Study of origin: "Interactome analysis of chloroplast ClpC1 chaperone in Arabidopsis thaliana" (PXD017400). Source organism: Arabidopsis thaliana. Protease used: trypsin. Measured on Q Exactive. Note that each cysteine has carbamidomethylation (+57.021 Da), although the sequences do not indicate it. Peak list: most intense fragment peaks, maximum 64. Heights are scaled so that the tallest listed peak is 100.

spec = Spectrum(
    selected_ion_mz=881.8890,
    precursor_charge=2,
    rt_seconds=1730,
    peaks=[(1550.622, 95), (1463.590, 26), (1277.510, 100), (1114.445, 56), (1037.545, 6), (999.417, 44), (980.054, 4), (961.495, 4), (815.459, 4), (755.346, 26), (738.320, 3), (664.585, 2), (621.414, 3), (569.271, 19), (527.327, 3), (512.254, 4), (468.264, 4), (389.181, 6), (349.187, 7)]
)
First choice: LVSWYDN(+0.98)EWGYSSR
Match probability: 95%
Runners-up: none found
Modifications: deamidation on N7
Formula: C81H107N19O26
Precursor mass error: -0.0 ppm
Intensity explained: 92%
Backbone bonds with an ion: 9 of 13
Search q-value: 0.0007
Neutral mass: 1761.763 Da
Stretches of unproven order: L1-V2, N7-E8, S12-R14
Explained peaks:
  349.187 y3
  468.264 b4-18
  512.254 y4
  569.271 y5
  738.320 y6-17
  755.346 y6
  999.417 y8
  1114.445 y9
  1277.510 y10
  1463.590 y11
  1550.622 y12